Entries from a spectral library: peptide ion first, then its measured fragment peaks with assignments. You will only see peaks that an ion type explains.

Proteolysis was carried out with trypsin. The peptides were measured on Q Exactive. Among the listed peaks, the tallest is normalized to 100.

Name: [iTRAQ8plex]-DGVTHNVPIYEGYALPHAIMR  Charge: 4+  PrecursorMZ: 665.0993
102.056 5 immonium E
110.072 100 immonium H
136.076 86 immonium Y
175.119 16 y1
183.149 51 PI-CO internal
207.124 5 PH-CO internal
211.144 25 PI internal
235.120 26 PH internal
252.109 11 HN internal
265.118 5 YE-CO internal
293.113 10 YE internal
305.210 5 whole tag
306.159 10 y2
314.173 16 y5 2+
350.136 16 YEG internal
362.700 17 y6 2+
374.207 11 PIY internal
398.717 9 b5-H2O 2+
407.720 34 b5 2+
419.243 17 y3
420.237 23 b1
455.738 5 b6-H2O 2+
464.742 77 b6 2+
477.258 12 b2
490.282 24 y4
503.250 8 PIYE internal
505.766 5 b7-NH3 2+
514.276 51 b7 2+
548.330 10 a3
560.273 8 PIYEG internal
562.803 13 b8 2+
576.327 19 b3
619.344 21 b9 2+
627.338 14 y5
659.362 18 b4-H2O
677.375 28 b4
700.878 9 b10 2+
707.370 7 y6-NH3
724.393 88 y6
793.909 17 b12 2+
814.432 8 b5
837.474 15 y7
908.515 18 y8
928.475 14 b6
1027.545 23 b7
1071.573 5 y9
1128.593 19 y10
1257.641 9 y11
1420.702 11 y12
ID confidence: 99%

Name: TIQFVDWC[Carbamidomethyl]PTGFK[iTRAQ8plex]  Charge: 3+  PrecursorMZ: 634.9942
101.071 34 immonium Q
133.043 37 immonium C(cam)
159.092 51 immonium W
171.113 18 PT-CO internal
181.096 7 PT-H2O internal
187.144 100 a2
199.107 12 PT internal
215.103 5 VD internal
215.139 23 b2
219.149 3 FV-CO internal
238.117 7 PTG-H2O internal
242.150 7 IQ internal
247.144 3 FV internal
248.139 15 QF-CO internal
256.130 3 PTG internal
276.134 12 QF internal
302.113 16 DW internal
305.209 7 whole tag
343.197 29 b3
362.170 8 FVD internal
375.203 16 QFV internal
427.257 10 y5 2+
451.314 52 y1
462.140 6 DWC[Carbamidomethyl] internal
490.269 7 b4
598.380 14 y2
655.404 39 y3
704.358 3 b6
738.438 7 y4-H2O
756.449 16 y4
835.491 12 y5-H2O
853.503 35 y5
ID confidence: 99%

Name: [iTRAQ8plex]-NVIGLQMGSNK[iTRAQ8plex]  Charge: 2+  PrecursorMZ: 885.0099
305.210 8 whole tag
419.252 100 b1
451.314 15 y1
490.323 14 a2
518.320 74 b2
631.402 37 b3
688.423 34 b4
709.401 13 y4
801.501 25 b5
929.561 28 b6
1138.605 13 y8
ID confidence: 99%

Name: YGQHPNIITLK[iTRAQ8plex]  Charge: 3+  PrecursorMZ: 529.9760
101.071 13 immonium Q
110.071 58 immonium H
136.076 54 immonium Y
187.143 27 IT-CO internal
197.128 4 IT-H2O internal
212.103 17 PN internal
215.139 6 IT internal
235.118 6 HP internal
323.146 10 GQH internal
325.186 11 PNI internal
349.154 17 b3
451.314 100 y1
458.215 25 a4
486.207 33 b4
564.399 28 y2
665.443 44 y3
697.304 39 b6
782.392 21 a7
810.386 49 b7
923.462 5 b8
1006.519 4 b9-H2O
ID confidence: 99%

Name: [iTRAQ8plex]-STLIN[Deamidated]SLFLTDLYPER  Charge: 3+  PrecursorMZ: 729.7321
136.075 24 immonium Y
175.071 8 N[Deamidated]S-CO internal
175.119 66 y1
187.144 8 TL-CO internal
197.128 8 TL-H2O internal
199.107 8 PE-CO internal
201.123 9 SL internal
203.066 7 N[Deamidated]S internal
215.138 8 TL internal
217.081 9 TD internal
227.102 19 PE internal
233.164 34 LF-CO internal
261.159 19 LF internal
287.135 7 y2-NH3
298.139 14 IN[Deamidated]S-H2O internal
305.209 14 whole tag
312.154 7 LTD-H2O internal
316.149 10 IN[Deamidated]S internal
330.166 15 LTD internal
384.186 56 y3-NH3
392.240 22 b1
401.213 80 y3
475.278 24 b2-H2O
493.289 43 b2
547.251 12 y4-NH3
564.276 57 y4
578.379 19 a3
588.362 22 b3-H2O
606.372 100 b3
677.359 85 y5
719.455 60 b4
792.385 43 y6
834.481 29 b5
893.431 71 y7
903.507 45 b6-H2O
921.515 49 b6
1006.511 38 y8
1016.587 16 b7-H2O
1034.598 43 b7
1153.584 24 y9
1181.668 18 b8
ID confidence: 99%